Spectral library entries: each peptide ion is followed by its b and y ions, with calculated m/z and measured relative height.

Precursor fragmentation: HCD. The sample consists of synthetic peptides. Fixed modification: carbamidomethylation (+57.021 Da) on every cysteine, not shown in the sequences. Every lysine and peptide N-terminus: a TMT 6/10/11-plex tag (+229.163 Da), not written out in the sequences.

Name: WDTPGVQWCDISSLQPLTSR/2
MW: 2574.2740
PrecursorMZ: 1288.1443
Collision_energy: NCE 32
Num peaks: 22
175.119 59 y1
262.151 29 y2
363.199 59 y3
416.250 176 b1
531.276 999 b2
573.336 353 y5
632.324 500 b3
701.394 118 y6
786.398 59 b5
814.478 29 y7
885.467 206 b6
901.510 59 y8
972.486 59 y17(2+)
988.542 118 y9
1013.525 147 b7
1101.626 264 y10
1199.605 59 b8
1216.653 59 y11
1376.684 59 y12
1474.662 88 b10
1562.763 29 y13
1943.964 29 y17

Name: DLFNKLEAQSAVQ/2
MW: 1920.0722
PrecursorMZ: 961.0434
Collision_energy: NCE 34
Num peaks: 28
147.076 470 y1
246.145 250 y2
317.182 20 y3
345.197 549 b1
404.214 30 y4
458.281 200 b2
532.273 20 y5
595.371 250 b6(2+)
605.350 110 b3
659.892 779 b7(2+)
695.411 410 b8(2+)
719.393 70 b4
759.440 829 b9(2+)
788.948 210 y12(2+)
802.956 999 b10(2+)
838.475 819 b11(2+)
888.009 400 b12(2+)
1076.651 50 b5
1189.734 40 b6
1202.694 20 y9
1316.737 20 y10
1318.777 70 b7
1389.814 40 b8
1463.806 10 y11
1517.873 30 b9
1576.890 20 y12
1604.905 10 b10
1675.942 10 b11

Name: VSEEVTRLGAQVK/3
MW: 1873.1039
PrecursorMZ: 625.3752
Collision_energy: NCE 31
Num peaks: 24
302.205 20 y3(2+)
329.239 320 b1
376.276 340 y1
416.271 50 b2
422.776 30 y6(2+)
475.344 190 y2
500.827 20 y7(2+)
515.790 360 b7(2+)
545.313 160 b3
551.351 50 y8(2+)
572.332 50 b8(2+)
600.885 490 y9(2+)
603.403 180 y3
636.361 40 b10(2+)
665.406 340 y10(2+)
674.356 280 b4
674.440 50 y4
700.391 140 b11(2+)
729.927 90 y11(2+)
731.461 300 y5
749.925 130 b12(2+)
773.444 999 y12(2+)
844.545 210 y6
874.472 90 b6

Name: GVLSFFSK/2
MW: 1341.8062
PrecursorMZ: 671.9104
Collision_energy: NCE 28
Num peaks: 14
287.192 270 b1
376.276 340 y1
386.260 999 b2
463.308 589 y2
499.344 799 b3
586.376 480 b4
610.376 519 y3
733.445 420 b5
757.445 420 y4
844.477 949 y5
880.513 270 b6
957.561 739 y6
967.545 240 b7
1056.629 150 y7